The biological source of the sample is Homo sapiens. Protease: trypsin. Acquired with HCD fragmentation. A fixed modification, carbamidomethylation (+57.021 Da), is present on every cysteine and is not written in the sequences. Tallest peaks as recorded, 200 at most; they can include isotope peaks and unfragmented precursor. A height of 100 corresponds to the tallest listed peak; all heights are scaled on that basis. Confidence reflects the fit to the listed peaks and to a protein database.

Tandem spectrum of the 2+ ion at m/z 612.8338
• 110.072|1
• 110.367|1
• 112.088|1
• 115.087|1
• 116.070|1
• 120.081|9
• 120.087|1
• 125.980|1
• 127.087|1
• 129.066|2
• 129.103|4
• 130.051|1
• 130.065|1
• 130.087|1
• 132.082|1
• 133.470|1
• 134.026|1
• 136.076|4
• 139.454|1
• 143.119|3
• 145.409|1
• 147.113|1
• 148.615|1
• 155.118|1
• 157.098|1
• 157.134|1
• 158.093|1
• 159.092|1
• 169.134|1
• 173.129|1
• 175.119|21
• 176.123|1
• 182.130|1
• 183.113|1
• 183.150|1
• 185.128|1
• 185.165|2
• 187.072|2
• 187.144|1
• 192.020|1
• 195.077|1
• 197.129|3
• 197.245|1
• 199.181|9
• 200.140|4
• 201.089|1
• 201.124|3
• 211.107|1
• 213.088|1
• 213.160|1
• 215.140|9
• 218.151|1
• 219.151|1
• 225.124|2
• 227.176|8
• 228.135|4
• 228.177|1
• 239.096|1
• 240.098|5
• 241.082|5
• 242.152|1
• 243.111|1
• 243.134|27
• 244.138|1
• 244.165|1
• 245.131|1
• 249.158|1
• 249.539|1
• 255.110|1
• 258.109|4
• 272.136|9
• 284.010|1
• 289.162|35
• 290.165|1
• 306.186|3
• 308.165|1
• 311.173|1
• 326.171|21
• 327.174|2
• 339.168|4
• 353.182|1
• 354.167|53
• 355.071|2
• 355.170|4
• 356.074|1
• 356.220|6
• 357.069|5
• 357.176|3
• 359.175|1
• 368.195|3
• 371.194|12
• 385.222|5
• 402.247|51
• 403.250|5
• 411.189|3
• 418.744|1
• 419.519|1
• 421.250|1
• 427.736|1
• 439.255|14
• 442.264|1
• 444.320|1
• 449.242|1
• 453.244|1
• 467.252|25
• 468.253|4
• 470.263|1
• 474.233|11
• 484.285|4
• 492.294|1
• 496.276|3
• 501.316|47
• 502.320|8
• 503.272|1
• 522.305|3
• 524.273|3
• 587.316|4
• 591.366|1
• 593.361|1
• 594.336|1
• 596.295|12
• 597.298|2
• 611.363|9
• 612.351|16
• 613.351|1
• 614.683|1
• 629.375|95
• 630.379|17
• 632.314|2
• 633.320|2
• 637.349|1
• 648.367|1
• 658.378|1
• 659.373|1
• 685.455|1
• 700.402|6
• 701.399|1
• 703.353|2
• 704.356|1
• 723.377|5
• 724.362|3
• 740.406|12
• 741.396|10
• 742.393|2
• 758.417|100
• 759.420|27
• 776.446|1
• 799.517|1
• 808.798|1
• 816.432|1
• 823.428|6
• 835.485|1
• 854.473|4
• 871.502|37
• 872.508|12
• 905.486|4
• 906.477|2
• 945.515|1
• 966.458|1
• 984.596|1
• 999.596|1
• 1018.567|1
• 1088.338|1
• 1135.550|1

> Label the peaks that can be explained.
112.088: imm R-NH3
158.093: y1-NH3
175.119: y1
176.123: y1 isotope
185.165: internal-VL-CO
199.181: internal-IL-CO
200.140: internal-QV-CO
213.088: a2
213.160: internal-VL
215.140: internal-EI-CO
225.124: internal-EI-H2O
227.176: internal-IL
228.135: internal-QV
228.177: internal-IL isotope
240.098: internal-EQ-H2O
241.082: b2
243.134: internal-EI
244.138: internal-EI isotope
258.109: internal-EQ
272.136: y2-NH3
289.162: y2
290.165: y2 isotope
326.171: a3
327.174: a3 isotope
339.168: internal-EQV-H2O
353.182: internal-LEQ-H2O
354.167: b3
355.170: b3 isotope
356.220: internal-EIL
357.176: internal-EQV
371.194: internal-LEQ
385.222: y3-NH3
402.247: y3
403.250: y3 isotope
439.255: a4
449.242: b4-H2O
467.252: b4
468.253: b4 isotope
470.263: internal-LEQV
484.285: y4-NH3
501.316: y4
502.320: y4 isotope
596.295: b5
597.298: b5 isotope
629.375: y5
630.379: y5 isotope
740.406: y6-H2O
741.396: y6-NH3
742.393: y6-NH3 isotope
758.417: y6
759.420: y6 isotope
823.428: b7
854.473: y7-NH3
871.502: y7
872.508: y7 isotope

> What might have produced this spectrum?
#1 [Gln->pyro-Glu]-QEILEQVLNR, 99%

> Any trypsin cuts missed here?
The peptide contains none.